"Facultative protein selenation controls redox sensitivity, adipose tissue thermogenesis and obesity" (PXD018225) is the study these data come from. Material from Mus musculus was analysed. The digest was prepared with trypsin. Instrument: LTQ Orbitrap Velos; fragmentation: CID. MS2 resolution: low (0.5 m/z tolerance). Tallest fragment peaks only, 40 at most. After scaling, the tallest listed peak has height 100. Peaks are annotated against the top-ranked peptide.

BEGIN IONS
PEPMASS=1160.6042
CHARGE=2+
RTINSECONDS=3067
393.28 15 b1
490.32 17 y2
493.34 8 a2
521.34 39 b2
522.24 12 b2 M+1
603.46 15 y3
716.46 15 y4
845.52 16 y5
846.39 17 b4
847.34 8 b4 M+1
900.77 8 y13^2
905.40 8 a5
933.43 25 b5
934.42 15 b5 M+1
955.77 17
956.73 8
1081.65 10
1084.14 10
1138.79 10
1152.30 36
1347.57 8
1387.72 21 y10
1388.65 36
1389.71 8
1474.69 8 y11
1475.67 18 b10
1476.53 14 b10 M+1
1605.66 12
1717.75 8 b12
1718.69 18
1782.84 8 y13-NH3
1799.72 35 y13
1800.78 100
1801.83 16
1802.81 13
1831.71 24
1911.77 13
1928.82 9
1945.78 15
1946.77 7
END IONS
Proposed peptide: [TMT6plex]-YQPC[Nethylmaleimide]SPSTQEELINK[TMT6plex]
Match confidence: 0.99
Alternatives: none
Mods: a TMT 6/10/11-plex tag on the N-terminus, N-ethylmaleimide on C4 and a TMT 6/10/11-plex tag on K15 | Molecular formula: C96[13C]8H164N22[15N]2O33S | Theoretical neutral mass: 2319.1822 Da | Error: +5.0 ppm | Matched intensity: 47% | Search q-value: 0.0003 | Stretches of unproven order: P3-C4, P6-E10, N14-K15